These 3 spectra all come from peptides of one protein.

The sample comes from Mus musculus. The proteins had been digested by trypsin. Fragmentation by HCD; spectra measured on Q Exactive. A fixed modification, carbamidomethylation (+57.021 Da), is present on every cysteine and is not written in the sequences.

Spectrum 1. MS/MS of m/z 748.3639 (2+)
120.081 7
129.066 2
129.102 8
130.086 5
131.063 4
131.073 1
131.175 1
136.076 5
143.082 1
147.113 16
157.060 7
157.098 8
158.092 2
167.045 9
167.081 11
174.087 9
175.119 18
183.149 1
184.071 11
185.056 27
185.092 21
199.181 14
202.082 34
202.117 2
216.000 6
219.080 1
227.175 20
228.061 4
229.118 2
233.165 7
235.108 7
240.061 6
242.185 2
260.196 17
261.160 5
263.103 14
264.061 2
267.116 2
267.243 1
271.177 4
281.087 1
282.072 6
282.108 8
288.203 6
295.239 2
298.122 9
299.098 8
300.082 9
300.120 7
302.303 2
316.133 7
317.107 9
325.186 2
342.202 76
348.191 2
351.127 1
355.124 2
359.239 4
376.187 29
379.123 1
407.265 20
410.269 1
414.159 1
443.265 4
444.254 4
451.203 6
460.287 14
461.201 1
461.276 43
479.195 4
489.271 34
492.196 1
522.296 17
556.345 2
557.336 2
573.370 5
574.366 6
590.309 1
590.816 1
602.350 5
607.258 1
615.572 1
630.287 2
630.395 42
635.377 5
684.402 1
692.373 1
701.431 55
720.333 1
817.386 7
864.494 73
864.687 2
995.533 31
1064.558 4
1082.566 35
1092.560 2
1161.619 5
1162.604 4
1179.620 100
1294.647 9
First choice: NSDPSMYAGITALR - 0.99
Interpreted peaks: 129.07 -> int. AG, 136.08 -> imm. Y, 157.10 -> int. PS-CO, 158.09 -> y_1-NH3, 167.08 -> int. PS-H2O, 174.09 -> a_2, 175.12 -> y_1, 184.07 -> b_2-H2O, 185.06 -> b_2-NH3, 185.09 -> int. PS, 202.08 -> b_2, 219.08 -> int. SM, 235.11 -> int. YA, 271.18 -> y_2-NH3, 282.11 -> int. SDP-H2O, 288.20 -> y_2, 298.12 -> int. PSM-H2O, 299.10 -> b_3-H2O, 300.08 -> b_3-NH3, 300.12 -> int. SDP, 316.13 -> int. PSM, 317.11 -> b_3, 359.24 -> y_3, 414.16 -> b_4, 443.27 -> y_4-NH3, 460.29 -> y_4, 479.20 -> int. PSMY, 489.27 -> y_9-H2O++, 556.35 -> y_5-NH3, 573.37 -> y_5, 590.31 -> y_11++, 607.26 -> int. PSMYAG, 630.40 -> y_6, 684.40 -> y_7-NH3, 701.43 -> y_7, 864.49 -> y_8, 995.53 -> y_9, 1064.56 -> y_10-H2O, 1082.57 -> y_10, 1179.62 -> y_11, 1294.65 -> y_12

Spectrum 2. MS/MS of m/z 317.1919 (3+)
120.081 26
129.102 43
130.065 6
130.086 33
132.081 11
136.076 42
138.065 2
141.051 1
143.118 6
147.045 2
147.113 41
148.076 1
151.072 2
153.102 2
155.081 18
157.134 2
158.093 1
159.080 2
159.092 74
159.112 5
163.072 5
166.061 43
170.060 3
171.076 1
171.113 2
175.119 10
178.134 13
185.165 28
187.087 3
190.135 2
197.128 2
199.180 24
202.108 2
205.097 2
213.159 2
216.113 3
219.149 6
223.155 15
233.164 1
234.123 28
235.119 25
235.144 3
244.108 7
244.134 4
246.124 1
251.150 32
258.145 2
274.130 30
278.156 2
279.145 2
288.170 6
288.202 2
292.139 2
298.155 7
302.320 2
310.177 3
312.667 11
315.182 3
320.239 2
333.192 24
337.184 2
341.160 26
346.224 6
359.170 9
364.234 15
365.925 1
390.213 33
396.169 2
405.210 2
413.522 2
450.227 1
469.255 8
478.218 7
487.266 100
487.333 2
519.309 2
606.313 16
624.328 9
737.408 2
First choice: VIIHPGWK - 0.99
Interpreted peaks: 129.10 -> y_1-H2O, 130.09 -> y_1-NH3, 147.11 -> y_1, 159.09 -> imm. W, 185.17 -> a_2, 213.16 -> b_2, 244.13 -> y_4++, 292.14 -> int. HPG, 312.67 -> y_5++, 315.18 -> y_2-H2O, 333.19 -> y_2, 341.16 -> int. PGW, 364.23 -> int. IIH, 390.21 -> y_3, 469.26 -> y_4-H2O, 478.22 -> int. HPGW, 487.27 -> y_4, 624.33 -> y_5, 737.41 -> y_6

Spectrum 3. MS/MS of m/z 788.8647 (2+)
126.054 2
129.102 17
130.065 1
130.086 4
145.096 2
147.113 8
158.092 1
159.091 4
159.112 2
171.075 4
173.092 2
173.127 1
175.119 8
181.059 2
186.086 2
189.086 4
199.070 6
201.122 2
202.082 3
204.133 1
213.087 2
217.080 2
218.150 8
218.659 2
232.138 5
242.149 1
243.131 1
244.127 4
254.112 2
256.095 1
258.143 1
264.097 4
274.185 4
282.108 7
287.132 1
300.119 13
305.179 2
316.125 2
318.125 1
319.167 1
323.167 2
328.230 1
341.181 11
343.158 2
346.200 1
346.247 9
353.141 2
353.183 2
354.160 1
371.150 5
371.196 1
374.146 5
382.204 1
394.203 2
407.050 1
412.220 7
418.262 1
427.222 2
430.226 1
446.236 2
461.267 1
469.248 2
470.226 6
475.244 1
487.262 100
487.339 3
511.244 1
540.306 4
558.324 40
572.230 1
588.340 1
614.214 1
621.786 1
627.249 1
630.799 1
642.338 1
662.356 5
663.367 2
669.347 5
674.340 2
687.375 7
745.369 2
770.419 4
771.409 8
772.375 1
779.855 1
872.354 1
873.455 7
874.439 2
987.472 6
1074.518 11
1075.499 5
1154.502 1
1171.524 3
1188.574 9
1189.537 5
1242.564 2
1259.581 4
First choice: ESTANSNWEPDKAK - 0.99
Interpreted peaks: 129.10 -> y_1-H2O, 130.09 -> y_1-NH3, 147.11 -> y_1, 159.09 -> imm. W, 189.09 -> a_2, 199.07 -> b_2-H2O, 201.12 -> y_2-NH3, 217.08 -> b_2, 218.15 -> y_2, 287.13 -> int. TAN, 300.12 -> b_3-H2O, 316.13 -> int. NSN, 318.13 -> b_3, 341.18 -> int. PDK, 346.25 -> y_3, 371.15 -> b_4-H2O, 412.22 -> int. PDKA, 461.27 -> y_4, 470.23 -> int. EPDK, 540.31 -> y_5-H2O, 558.32 -> y_5, 572.23 -> b_6-H2O, 621.79 -> y_11-NH3++, 669.35 -> y_6-H2O, 687.38 -> y_6, 779.86 -> prec-H2O++, 872.35 -> b_8-H2O, 873.46 -> y_7, 987.47 -> y_8, 1074.52 -> y_9, 1171.52 -> y_10-NH3, 1188.57 -> y_10, 1242.56 -> y_11-NH3, 1259.58 -> y_11

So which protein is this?
Complement C1s-1 subcomponent (C1s2, Q8CFG8).

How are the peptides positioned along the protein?
ESTANSNWEPDKAK (297-310), NSDPSMYAGITALR (480-493), VIIHPGWK (508-515).

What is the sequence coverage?
Residues covered: 36; residues in the protein: 688; coverage: 5%.